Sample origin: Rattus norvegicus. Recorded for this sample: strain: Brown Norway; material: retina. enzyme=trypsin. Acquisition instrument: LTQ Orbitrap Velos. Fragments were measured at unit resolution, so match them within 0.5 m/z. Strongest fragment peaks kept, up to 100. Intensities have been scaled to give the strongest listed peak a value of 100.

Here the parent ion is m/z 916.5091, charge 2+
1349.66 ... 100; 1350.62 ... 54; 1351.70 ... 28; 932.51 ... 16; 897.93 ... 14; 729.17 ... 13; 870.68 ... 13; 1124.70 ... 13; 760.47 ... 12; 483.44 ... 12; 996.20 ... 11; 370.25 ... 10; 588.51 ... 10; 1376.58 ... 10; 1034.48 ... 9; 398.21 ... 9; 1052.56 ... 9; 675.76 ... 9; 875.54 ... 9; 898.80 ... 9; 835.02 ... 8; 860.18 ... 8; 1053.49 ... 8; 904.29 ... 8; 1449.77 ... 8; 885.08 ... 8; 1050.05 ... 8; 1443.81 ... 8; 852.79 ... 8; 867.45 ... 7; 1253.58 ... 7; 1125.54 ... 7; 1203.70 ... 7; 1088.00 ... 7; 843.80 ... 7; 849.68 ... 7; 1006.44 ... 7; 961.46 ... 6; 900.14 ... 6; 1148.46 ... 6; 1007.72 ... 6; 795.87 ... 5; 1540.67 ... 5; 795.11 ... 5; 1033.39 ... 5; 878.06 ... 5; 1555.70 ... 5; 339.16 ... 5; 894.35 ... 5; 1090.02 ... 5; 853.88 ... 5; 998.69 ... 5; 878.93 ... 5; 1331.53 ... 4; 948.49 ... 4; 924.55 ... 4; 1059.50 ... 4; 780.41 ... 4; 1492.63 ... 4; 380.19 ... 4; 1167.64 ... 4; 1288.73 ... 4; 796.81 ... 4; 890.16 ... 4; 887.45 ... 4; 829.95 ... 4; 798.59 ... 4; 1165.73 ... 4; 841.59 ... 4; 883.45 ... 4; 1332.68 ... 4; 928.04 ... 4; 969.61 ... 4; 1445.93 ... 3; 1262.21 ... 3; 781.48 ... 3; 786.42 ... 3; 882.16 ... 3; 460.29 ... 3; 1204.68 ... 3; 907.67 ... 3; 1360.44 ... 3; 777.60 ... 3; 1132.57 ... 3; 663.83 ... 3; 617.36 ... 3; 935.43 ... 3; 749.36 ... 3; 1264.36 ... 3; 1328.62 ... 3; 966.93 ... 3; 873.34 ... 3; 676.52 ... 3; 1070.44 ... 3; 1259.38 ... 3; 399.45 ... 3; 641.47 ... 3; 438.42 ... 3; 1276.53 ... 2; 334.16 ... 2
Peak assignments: 483.44 b5, 617.36 y6, 675.76 y12++, 760.47 y14++ or y7-NH3, 780.41 b8, 860.18 y16++, 924.55 y8, 1034.48 y9-H2O, 1052.56 y9, 1165.73 y10, 1349.66 y12, 1350.62 y12 13C, 1443.81 b13
Peptide call: IKAAVPSIKFC(+57.02)LDNGAK - 99%
Modifications: carbamidomethylation on C11
Formula: C82H138N22O23S
Calculated mass: 1831.0026 Da
Precursor error: +0.6 ppm
Intensity explained: 32%
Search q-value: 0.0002
From protein: Phosphoglycerate kinase 1 (Pgk1, P16617)
Measured neutral mass: 1831.004 Da
Residues whose order the peaks leave open: K2-V5, P6-S7, F10-C11, L12-D13, N14-K17